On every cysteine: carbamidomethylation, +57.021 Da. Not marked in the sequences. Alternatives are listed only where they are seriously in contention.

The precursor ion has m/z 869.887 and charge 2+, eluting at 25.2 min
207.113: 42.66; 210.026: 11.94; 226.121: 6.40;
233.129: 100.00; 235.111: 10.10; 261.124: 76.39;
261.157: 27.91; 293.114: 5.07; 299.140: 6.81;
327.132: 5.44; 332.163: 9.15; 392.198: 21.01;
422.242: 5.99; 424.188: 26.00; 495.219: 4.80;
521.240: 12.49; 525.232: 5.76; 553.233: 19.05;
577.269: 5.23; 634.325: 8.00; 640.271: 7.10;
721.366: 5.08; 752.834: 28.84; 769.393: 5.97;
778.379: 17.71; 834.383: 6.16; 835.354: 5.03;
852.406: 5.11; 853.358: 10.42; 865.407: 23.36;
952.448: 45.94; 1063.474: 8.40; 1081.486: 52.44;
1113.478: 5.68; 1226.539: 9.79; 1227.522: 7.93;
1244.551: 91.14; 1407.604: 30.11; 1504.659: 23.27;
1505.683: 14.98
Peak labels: a2 = 207.113 | int YP-CO = 233.129 | b2 = 235.111 | int YP = 261.124 | y2 = 261.157 | int YE = 293.114 | int YY-CO = 299.140 | int YY = 327.132 | b3 = 332.163 | y3 = 392.198 | int YPY = 424.188 | b4 = 495.219 | y4 = 521.240 | int PYYE = 553.233 | y5 = 634.325 | b5-H2O = 640.271 | y6 = 721.366 | y13++ = 752.834 | y7 = 778.379 | y14++ = 834.383 | y8 = 865.407 | y9 = 952.448 | y10-H2O = 1063.474 | y10 = 1081.486 | y11-H2O = 1226.539 | y11-NH3 = 1227.522 | y11 = 1244.551 | y12 = 1407.604 | y13 = 1504.659
Candidate peptides:
* AYPYYESSGSLEMNK 99%
Share of listed intensity explained: 90%; Bond coverage: 13 of 14; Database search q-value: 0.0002; Precursor neutral mass: 1737.759 Da

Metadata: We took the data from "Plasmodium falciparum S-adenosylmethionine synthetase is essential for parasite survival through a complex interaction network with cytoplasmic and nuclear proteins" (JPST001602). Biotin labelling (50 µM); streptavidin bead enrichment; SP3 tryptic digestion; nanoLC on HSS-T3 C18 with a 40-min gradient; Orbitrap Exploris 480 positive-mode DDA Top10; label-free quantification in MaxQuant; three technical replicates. The sample: organism: Plasmodium falciparum; strain: NF54; extract: streptavidin pull-down of biotinylated proteins; method: nanoLC-MS/MS Orbitrap Exploris 480 DDA positive mode. Proteins were digested with trypsin. Fragmentation technique: HCD.